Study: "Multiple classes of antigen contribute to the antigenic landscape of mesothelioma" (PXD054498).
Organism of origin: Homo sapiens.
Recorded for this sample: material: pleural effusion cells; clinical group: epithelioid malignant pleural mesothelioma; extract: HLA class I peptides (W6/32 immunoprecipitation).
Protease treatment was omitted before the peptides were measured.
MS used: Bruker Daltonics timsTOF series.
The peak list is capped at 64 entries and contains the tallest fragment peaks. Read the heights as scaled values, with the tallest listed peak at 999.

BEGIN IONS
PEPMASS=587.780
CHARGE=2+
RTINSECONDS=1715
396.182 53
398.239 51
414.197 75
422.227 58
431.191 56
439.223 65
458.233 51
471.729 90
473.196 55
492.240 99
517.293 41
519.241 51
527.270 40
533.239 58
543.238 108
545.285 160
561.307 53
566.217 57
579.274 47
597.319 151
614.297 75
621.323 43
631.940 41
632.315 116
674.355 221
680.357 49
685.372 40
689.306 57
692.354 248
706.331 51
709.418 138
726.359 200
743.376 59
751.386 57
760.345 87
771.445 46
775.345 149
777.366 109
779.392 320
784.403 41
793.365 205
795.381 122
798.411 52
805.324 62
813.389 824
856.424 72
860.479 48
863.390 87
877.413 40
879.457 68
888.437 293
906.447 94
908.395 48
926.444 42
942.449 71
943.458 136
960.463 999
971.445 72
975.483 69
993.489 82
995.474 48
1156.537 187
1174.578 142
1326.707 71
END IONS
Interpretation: DVFSEKSLSY 0.99
Calculated monoisotopic mass: 1173.5554 Da; Observed mass: 1173.545 Da
Fragment matches: b_4-H2O = 431.191; y_8-H2O++ = 471.729; int. FSEK = 492.240; y_5 = 597.319; b_6-NH3 = 689.306; b_6 = 706.331; y_6 = 726.359; b_7-H2O = 775.345; b_7 = 793.365; y_7-H2O = 795.381; y_7 = 813.389; b_8-H2O = 888.437; b_8 = 906.447; y_8-H2O = 942.449; y_8 = 960.463; b_9 = 993.489